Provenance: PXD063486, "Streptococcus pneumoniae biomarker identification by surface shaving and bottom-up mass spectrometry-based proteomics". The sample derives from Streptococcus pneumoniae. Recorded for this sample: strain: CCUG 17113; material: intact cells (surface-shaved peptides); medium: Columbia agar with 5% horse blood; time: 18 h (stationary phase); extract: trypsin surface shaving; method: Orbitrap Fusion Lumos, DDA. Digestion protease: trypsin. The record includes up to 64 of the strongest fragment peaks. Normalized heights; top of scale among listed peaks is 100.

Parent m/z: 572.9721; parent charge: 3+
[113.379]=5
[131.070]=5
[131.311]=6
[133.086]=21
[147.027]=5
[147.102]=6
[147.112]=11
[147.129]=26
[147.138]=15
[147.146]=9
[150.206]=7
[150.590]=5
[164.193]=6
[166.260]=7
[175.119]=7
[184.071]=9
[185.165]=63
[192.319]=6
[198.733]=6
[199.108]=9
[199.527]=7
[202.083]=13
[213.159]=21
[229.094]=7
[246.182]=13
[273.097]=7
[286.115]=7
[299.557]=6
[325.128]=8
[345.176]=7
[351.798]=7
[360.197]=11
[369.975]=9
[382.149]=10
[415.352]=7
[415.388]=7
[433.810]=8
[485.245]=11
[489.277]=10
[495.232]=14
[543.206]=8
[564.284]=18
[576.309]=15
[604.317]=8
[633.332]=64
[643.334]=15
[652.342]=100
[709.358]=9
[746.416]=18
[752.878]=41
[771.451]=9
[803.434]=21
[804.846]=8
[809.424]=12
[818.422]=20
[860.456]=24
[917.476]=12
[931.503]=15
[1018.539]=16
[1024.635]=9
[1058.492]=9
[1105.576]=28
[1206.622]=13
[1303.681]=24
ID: VISNPTSSLEEGKEVK - secure, 99%
Chemical formula: C73H125N19O28; Precursor error: +0.2 ppm; Matched intensity: 46%; Bond coverage: 11 of 15; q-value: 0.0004; Observed mass: 1715.894 Da
What each peak is:
652.342	y12(2+)
185.165	a2
752.878	y14(2+)
1105.576	y10
1303.681	y12
213.159	b2
818.422	y7
1018.539	y9
643.334	y12-H2O(2+)
931.503	y8
202.083	SN internal
1206.622	y11
246.182	y2
809.424	y15(2+)
147.112	y1
184.071	SN-H2O internal
709.358	y13(2+)
199.108	PT internal